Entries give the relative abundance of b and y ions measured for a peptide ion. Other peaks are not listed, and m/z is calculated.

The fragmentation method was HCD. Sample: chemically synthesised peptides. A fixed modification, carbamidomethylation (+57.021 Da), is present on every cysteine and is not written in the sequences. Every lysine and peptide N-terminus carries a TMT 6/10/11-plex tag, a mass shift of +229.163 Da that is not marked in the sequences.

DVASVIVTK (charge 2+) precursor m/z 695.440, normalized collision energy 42
345.197;100.0 = b1,
376.276;38.0 = y1,
444.266;46.0 = b2,
477.323;51.0 = y2,
515.303;42.0 = b3,
576.392;38.0 = y3,
602.335;74.0 = b4,
689.476;25.0 = y4,
701.403;60.0 = b5,
788.544;6.0 = y5,
814.487;43.0 = b6,
875.576;11.0 = y6,
913.556;12.0 = b7,
946.613;9.0 = y7,
1014.603;2.0 = b8,
1045.682;5.0 = y8

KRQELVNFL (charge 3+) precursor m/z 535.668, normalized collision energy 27
132.102;20.0 = y1,
279.170;30.0 = y2,
557.361;10.0 = b5++,
606.895;20.0 = b6++,
663.917;100.0 = b7++,
737.451;30.0 = b8++

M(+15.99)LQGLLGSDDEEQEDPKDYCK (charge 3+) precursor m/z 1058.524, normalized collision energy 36
376.276;7.0 = y1,
377.206;4.0 = b1,
490.290;2.0 = b2,
536.306;3.0 = y2,
618.348;2.0 = b3,
634.857;100.0 = y6++,
675.370;2.0 = b4,
692.371;5.0 = y7++,
699.370;14.0 = y3,
756.892;2.0 = y8++,
788.454;3.0 = b5,
814.397;5.0 = y4,
820.921;3.0 = y9++,
885.443;2.0 = y10++,
901.538;3.0 = b6,
949.964;5.0 = y11++,
958.559;1.0 = b7,
1007.477;4.0 = y12++,
1137.018;3.0 = y15++,
1193.560;3.0 = y16++,
1268.707;13.0 = y6,
1275.645;1.0 = b10,
1278.612;3.0 = y18++,
1383.734;2.0 = y7,
1512.777;1.0 = y8

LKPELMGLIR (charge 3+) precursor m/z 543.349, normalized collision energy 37
175.119;62.0 = y1,
288.203;2.0 = y2,
343.254;31.0 = b1,
350.760;40.0 = b2++,
401.287;2.0 = y3,
463.807;26.0 = b4++,
520.349;20.0 = b5++,
585.870;18.0 = b6++,
589.349;8.0 = y5,
614.380;100.0 = b7++,
643.397;25.0 = y9++,
670.922;48.0 = b8++,
702.433;16.0 = y6,
727.464;17.0 = b9++,
831.476;4.0 = y7,
928.528;51.0 = y8,
1227.754;5.0 = b7

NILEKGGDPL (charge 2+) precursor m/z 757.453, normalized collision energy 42
229.155;16.0 = y2,
344.213;79.0 = b1,
457.297;54.0 = b2,
528.845;9.0 = b5++,
557.355;4.0 = b6++,
570.381;35.0 = b3,
585.866;10.0 = b7++,
643.379;100.0 = b8++,
699.424;34.0 = b4,
815.482;6.0 = y6,
944.525;4.0 = y7,
1057.609;9.0 = y8,
1170.693;2.0 = y9,
1285.752;2.0 = b8

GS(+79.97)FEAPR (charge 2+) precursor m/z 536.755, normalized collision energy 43
175.119;90.0 = y1,
272.172;60.0 = y2,
287.192;33.0 = b1,
343.209;100.0 = y3,
454.190;4.0 = b2,
472.251;10.0 = y4,
619.320;16.0 = y5,
730.301;16.0 = b4

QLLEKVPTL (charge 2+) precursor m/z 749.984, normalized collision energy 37
233.150;5.0 = y2,
330.202;15.0 = y3,
358.229;46.0 = b1,
429.271;2.0 = y4,
471.313;32.0 = b2,
535.852;84.0 = b5++,
584.397;21.0 = b3,
585.387;100.0 = b6++,
633.913;5.0 = b7++,
684.437;16.0 = b8++,
713.440;26.0 = b4,
786.529;9.0 = y5,
915.571;19.0 = y6,
1028.655;10.0 = y7,
1070.697;10.0 = b5,
1141.739;10.0 = y8,
1169.766;5.0 = b6

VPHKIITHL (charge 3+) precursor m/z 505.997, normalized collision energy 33
132.102;4.0 = y1,
269.161;56.0 = y2,
282.179;5.0 = b3++,
329.239;42.0 = b1,
370.208;26.0 = y3,
460.808;37.0 = b4++,
477.321;2.0 = y6++,
517.350;61.0 = b5++,
573.892;100.0 = b6++,
594.377;23.0 = y8++,
596.377;3.0 = y5,
624.416;93.0 = b7++,
692.945;7.0 = b8++,
920.608;3.0 = b4

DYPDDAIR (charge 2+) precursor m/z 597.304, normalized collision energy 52
175.119;100.0 = y1,
288.203;6.0 = y2,
345.197;92.0 = b1,
359.240;44.0 = y3,
474.267;19.0 = y4,
508.260;39.0 = b2,
589.294;2.0 = y5,
605.313;2.0 = b3,
686.347;4.0 = y6,
720.340;16.0 = b4,
835.367;24.0 = b5,
849.410;4.0 = y7

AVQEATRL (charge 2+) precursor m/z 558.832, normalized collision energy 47
132.102;6.0 = y1,
288.203;13.0 = y2,
301.207;98.0 = b1,
389.251;8.0 = y3,
400.276;100.0 = b2,
460.288;28.0 = y4,
493.285;8.0 = b7++,
528.334;96.0 = b3,
589.330;8.0 = y5,
657.377;96.0 = b4,
717.389;9.0 = y6,
728.414;30.0 = b5,
816.457;9.0 = y7

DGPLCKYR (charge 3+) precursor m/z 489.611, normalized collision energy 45
175.119;69.0 = y1,
338.182;8.0 = y2,
345.197;36.0 = b1,
402.219;100.0 = b2,
499.271;12.0 = b3,
533.307;3.0 = y6++,
561.818;16.0 = y7++,
565.326;2.0 = b6++,
612.355;18.0 = b4,
772.386;6.0 = b5,
855.471;3.0 = y4

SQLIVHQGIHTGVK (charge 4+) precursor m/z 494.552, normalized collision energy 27
317.210;16.7 = y4++,
376.276;75.0 = y1,
385.740;8.3 = y5++,
435.593;16.7 = y10+++,
445.261;25.0 = b2,
448.265;33.3 = b10+++,
454.282;16.7 = b6++,
473.287;8.3 = y11+++,
475.344;16.7 = y2,
481.947;33.3 = b11+++,
500.954;16.7 = b12+++,
518.311;16.7 = b7++,
532.366;50.0 = y3,
533.977;8.3 = b13+++,
534.822;16.7 = y8++,
546.822;25.0 = b8++,
558.345;58.3 = b3,
603.351;100.0 = y9++,
633.413;25.0 = y4,
652.885;33.3 = y10++,
671.429;33.3 = b4,
671.893;16.7 = b10++,
770.497;25.0 = b5

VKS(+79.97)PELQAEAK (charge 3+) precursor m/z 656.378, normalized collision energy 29
329.239;13.0 = b1,
343.752;20.0 = b2++,
376.276;38.0 = y1,
427.251;26.0 = b3++,
447.313;41.0 = y2,
540.299;44.0 = b5++,
557.819;12.0 = y8++,
576.355;43.0 = y3,
596.841;33.0 = b6++,
647.393;100.0 = y4,
660.870;39.0 = b7++,
696.389;12.0 = b8++,
760.910;9.0 = b9++,
775.451;32.0 = y5,
796.428;3.0 = b10++,
819.947;4.0 = y10++,
888.535;24.0 = y6,
1114.631;65.0 = y8